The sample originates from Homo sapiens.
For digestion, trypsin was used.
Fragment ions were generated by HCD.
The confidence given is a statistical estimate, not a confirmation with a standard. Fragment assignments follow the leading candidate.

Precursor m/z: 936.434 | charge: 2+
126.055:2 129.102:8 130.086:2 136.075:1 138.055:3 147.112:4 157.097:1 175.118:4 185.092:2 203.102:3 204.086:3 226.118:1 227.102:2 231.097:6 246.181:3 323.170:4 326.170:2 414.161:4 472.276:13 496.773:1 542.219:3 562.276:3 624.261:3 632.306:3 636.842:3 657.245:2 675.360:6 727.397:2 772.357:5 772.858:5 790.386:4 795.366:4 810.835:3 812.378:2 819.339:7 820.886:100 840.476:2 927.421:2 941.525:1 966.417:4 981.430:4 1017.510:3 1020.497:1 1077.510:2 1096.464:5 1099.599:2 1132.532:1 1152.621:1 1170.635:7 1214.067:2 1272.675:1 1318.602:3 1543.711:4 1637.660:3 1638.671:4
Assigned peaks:
m/z 175.118: y1
m/z 203.102: a2
m/z 226.118: internal PQ
m/z 227.102: internal EP
m/z 231.097: b2
m/z 323.170: internal PPQ
m/z 562.276: y4
m/z 624.261: internal PPQGED
m/z 675.360: y5
m/z 772.357: y13^2+
m/z 772.858: y13^2+ 13C
m/z 790.386: y6
m/z 812.378: y14-17^2+
m/z 820.886: y14^2+
m/z 927.421: p-17^2+
m/z 1017.510: y8
m/z 1132.532: y9
m/z 1318.602: y11
m/z 1543.711: y13
Candidates:
#1 TEPPQGEDQVDIC[+57.0215]NLR selected as M+1 - 0.90
Calculated mass: 1869.8527 Da; Matched intensity: 58%; Bonds covered: 9 of 15; Protein match: SH3 and PX domain-containing protein 2B (SH3PXD2B, A1X283)